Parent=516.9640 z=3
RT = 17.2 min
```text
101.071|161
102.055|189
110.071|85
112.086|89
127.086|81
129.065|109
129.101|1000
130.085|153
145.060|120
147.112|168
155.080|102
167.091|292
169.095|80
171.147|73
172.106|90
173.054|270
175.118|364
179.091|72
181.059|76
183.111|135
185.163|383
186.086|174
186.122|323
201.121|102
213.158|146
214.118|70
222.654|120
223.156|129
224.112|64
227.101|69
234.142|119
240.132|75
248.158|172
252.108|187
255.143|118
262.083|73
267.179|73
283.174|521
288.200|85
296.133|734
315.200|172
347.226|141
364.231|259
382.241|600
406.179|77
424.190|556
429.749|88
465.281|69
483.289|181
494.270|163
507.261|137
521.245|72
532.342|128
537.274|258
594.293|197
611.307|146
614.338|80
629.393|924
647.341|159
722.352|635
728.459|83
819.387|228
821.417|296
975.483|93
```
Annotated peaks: 147.11: y1 +K; 248.16: y2 +T; 347.23: y3 +V; 532.34: y5 +GK; 629.39: y6 +P; 315.20: y6++; 728.46: y7 +V; 296.13: b2 +TH(+57.02); 424.19: b3 +Q; 537.27: b4 +I; 594.29: b5 +G; 722.35: b6 +Q; 821.42: b7 +V; 129.10: y1-H2O; 130.09: y1-NH3; 406.18: b3-H2O; 283.17: int PGK; 382.24: int VPGK; 483.29: int PGKVT; 101.07: Q immonium; 110.07: H immonium
Best candidate: TH(+57.02)QIGQVVPGKVTK [about even, 45%]; alternatively (+57.02)-THQIGQVVPGKVTK [less likely, 30%]; alternatively something else [less likely, 25%]
Same sequence; the site is what is uncertain.

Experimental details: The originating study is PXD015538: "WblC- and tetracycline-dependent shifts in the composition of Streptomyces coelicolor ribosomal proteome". Sample: Streptomyces coelicolor A3(2). The study tests whether the antibiotic-responsive transcription factor WblC (WhiB7) changes the protein composition of ribosomes during tetracycline stress in Streptomyces coelicolor. 70S ribosome fractions from untreated wild type, tetracycline-treated wild type and tetracycline-treated ΔwblC cells were compared by label-free quantitative proteomics. Sample conditions: strain: A3(2); material: 70S ribosome fraction; genotype: wblC deletion mutant; treatment: tetracycline; dose: 0.25 µg/ml; time: 2 h. Proteins were digested with trypsin. Instrument: Q Exactive, HCD.